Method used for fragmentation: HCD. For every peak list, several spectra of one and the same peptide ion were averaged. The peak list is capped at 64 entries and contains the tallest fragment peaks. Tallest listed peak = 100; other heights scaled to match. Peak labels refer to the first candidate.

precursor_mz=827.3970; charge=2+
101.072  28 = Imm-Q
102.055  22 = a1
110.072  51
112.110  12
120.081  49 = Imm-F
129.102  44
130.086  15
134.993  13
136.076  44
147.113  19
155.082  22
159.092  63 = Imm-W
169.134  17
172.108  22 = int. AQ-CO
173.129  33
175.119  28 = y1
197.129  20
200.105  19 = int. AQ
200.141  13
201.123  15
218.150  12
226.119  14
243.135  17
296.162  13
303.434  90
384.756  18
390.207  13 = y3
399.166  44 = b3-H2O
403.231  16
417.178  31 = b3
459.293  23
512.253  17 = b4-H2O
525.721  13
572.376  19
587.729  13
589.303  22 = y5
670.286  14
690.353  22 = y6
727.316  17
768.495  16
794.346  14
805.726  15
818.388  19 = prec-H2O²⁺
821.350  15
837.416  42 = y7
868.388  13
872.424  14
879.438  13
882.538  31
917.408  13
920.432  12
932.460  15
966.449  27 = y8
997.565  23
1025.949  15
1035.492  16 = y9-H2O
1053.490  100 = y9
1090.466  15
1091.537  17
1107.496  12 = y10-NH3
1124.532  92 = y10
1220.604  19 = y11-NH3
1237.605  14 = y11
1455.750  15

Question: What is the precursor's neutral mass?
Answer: 1652.779 Da = 2 × (m/z − 1.00728).

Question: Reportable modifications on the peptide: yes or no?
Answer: No reportable modification.

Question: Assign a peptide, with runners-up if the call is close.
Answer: ETWLASEFTAQNTR 99%